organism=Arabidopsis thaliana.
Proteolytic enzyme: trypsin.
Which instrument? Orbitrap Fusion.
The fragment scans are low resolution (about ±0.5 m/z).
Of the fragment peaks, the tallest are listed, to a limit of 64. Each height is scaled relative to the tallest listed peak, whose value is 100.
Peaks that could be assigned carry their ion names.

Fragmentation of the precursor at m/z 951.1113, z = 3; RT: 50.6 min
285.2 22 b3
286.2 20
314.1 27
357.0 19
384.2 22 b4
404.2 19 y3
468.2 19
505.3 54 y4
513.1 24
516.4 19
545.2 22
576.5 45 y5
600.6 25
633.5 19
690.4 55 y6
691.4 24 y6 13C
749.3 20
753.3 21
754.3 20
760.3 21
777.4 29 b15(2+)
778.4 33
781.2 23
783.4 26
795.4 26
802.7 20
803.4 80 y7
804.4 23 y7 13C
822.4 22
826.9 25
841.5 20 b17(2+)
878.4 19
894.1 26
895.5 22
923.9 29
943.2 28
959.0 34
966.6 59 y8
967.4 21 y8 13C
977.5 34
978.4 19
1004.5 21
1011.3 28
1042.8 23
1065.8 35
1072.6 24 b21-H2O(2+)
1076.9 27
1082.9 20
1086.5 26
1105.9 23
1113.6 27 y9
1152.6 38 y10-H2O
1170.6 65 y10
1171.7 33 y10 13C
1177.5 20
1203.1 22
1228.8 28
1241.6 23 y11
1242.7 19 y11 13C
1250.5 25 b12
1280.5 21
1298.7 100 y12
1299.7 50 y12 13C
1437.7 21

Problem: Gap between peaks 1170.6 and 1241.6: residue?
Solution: Gap of 71.0 observed, consistent with residue mass 71.0 for alanine (A).

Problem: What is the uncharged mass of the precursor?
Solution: Using (m/z − 1.00728) × 3, the mass is 2850.312 Da.

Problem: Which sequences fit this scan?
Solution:
  GLNVEGEADSYDFGVGAGFYLNATQEK | 99%

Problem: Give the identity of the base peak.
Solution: m/z 1298.7, ion y12, the last 12 residues (GAGFYLNATQEK), charge 1+.

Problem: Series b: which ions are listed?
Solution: b3, b4, b12, b15 and b17.

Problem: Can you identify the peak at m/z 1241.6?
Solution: It is y11 at m/z 1241.6: the last 11 residues (AGFYLNATQEK), charge 1+.

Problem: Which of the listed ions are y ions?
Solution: y3, y4, y5, y6, y7, y8, y9, y10, y11 and y12.